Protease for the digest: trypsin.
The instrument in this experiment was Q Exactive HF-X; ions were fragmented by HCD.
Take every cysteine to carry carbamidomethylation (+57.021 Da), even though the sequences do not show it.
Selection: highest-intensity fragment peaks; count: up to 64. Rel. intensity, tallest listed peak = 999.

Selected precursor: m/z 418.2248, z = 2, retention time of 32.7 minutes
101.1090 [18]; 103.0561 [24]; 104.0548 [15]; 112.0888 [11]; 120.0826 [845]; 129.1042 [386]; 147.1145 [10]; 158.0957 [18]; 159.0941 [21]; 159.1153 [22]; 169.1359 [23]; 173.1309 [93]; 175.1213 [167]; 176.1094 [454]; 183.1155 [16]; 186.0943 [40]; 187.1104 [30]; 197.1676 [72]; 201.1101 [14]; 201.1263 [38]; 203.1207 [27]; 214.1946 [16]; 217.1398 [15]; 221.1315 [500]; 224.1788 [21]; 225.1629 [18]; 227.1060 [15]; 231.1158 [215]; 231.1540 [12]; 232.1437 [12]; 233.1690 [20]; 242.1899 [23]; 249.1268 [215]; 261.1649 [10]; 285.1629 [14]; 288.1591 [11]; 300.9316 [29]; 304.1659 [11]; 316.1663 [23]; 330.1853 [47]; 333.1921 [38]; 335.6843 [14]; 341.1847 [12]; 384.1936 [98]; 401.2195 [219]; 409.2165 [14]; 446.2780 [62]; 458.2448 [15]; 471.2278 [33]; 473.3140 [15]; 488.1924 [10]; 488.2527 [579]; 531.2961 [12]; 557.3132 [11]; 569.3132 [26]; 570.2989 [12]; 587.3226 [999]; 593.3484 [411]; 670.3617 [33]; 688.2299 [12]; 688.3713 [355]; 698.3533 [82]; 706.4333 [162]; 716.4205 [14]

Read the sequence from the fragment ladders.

Precursor m/z 418.2248 at 2+ works out to 834.435 Da neutral mass.

y ions in order from the C-terminus, measured from water plus a proton (19.018):
y1 175.1213: +156.1035 = R
y2 304.1659: +129.0446 = E
y3 401.2195: +97.0536 = P
y4 488.2527: +87.0332 = S
y5 587.3226: +99.0699 = V
y6 688.3713: +101.0487 = T
Taking the last y ion from MH+ leaves 147.07 = F

Peptide match FTVSPER; calc. mass 834.424 Da.

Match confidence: very strong
Interpreted peaks: 112.09 imm R-17, 120.08 imm F, 158.10 y1-17, 159.12 internal-VS-28, 173.13 internal-TV-28, 175.12 y1, 183.12 internal-TV-18, 187.11 internal-VS, 201.13 internal-TV, 221.13 a2, 227.11 internal-PE, 231.12 b2-18, 249.13 b2, 285.16 y5-18^2, 288.16 internal-TVS, 304.17 y2, 330.19 b3-18, 335.68 y6-18^2, 384.19 y3-17, 401.22 y3, 409.22 precursor-18^2, 471.23 y4-17, 488.25 y4, 569.31 y5-18, 570.30 y5-17, 587.32 y5, 670.36 y6-18, 688.37 y6
Probably co-isolated: KIFITGR/2 at m/z 417.77, with 232.14 y2, 242.19 b2, 333.19 y3, 446.28 y4, 593.35 y5, 706.43 y6